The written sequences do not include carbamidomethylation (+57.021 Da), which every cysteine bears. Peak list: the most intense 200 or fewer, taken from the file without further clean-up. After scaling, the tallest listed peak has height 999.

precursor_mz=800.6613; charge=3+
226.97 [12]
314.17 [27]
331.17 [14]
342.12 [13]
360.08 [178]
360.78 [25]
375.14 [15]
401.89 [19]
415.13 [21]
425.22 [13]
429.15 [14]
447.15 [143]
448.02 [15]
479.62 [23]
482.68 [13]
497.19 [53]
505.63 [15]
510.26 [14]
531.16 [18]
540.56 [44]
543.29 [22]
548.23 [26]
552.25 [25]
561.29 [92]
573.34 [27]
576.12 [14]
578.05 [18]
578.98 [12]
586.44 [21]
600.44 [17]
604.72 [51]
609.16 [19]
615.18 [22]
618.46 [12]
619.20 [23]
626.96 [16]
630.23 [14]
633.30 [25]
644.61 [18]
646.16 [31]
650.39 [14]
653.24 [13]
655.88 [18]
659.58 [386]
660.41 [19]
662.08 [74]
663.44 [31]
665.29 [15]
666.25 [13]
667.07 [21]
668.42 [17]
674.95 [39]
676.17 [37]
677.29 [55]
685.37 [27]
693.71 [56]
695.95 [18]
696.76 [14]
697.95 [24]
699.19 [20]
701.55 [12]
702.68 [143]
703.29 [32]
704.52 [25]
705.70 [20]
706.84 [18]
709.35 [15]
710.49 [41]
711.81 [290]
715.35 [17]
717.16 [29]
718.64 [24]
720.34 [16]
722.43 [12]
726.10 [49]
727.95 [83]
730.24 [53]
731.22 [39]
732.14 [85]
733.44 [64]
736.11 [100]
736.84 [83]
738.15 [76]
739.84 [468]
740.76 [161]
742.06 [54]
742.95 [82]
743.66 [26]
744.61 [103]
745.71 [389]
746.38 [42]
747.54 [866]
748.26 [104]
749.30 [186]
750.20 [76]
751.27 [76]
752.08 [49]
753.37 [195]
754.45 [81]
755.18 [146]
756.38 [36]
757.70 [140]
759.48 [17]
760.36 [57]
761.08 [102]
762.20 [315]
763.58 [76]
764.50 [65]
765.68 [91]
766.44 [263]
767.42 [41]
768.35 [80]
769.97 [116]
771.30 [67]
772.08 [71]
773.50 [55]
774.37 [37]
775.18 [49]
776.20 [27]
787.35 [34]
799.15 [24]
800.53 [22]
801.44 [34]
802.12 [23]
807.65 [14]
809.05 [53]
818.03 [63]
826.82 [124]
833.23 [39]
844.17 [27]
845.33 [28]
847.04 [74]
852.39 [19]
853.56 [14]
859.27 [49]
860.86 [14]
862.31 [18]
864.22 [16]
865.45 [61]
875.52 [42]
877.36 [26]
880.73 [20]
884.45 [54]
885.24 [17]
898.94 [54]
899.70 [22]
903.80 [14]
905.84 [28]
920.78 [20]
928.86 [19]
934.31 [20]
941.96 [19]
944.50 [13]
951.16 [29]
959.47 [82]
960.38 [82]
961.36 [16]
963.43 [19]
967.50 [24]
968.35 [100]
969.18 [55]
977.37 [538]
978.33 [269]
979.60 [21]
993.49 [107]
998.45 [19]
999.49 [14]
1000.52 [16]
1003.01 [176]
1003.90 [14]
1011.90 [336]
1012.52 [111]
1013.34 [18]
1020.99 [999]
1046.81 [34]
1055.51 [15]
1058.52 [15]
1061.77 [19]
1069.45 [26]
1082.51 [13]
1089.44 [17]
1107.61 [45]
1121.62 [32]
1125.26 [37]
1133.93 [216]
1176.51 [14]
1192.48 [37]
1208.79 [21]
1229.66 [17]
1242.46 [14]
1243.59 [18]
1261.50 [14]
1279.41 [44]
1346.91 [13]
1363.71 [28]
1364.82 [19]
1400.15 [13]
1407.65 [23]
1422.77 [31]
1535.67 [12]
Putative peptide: HQPGQESTQQSDVTEDGESPED - very high
Elemental formula: C94H142N28O46
Calculated mass: 2398.9633 Da
Precursor mass error: -0.5 ppm
Matched intensity: 33%
Bond coverage: 13 of 21
Precursor neutral mass: 2398.962 Da
Peptide ends: one end was not made by the enzyme
Peak assignments: {"360.08": "y3+", "447.15": "y4+", "448.02": "y4+ isotope", "548.23": "b5+", "561.29": "b10++", "615.18": "y6-H2O+", "633.30": "y6+", "677.29": "b6+", "711.81": "b13++", "730.24": "y7-H2O+", "748.26": "y7+", "753.37": "b14-H2O++", "762.20": "b14++", "826.82": "b15++", "859.27": "y8-H2O+", "865.45": "b8+", "877.36": "y8+", "960.38": "y9-H2O+", "961.36": "y9-H2O+ isotope", "968.35": "b18-H2O++", "977.37": "b18++", "993.49": "b9+", "1011.90": "b19-H2O++", "1020.99": "b19++", "1121.62": "b10+", "1133.93": "b21++", "1192.48": "y11+", "1279.41": "y12+", "1407.65": "y13+"}

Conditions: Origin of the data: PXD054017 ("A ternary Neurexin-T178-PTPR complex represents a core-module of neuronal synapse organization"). The study's record names Mus musculus and Rattus norvegicus. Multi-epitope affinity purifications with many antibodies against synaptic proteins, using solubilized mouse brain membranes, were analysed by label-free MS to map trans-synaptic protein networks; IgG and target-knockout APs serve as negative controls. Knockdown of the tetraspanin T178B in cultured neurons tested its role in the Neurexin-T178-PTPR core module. Sample conditions: material: brain membrane fraction; treatment: affinity purification with anti-NXPH3; method: Orbitrap Elite, CID top10. The proteins had been digested by trypsin. The technique used to fragment the peptides was CID. MS2 resolution: low (0.5 m/z tolerance).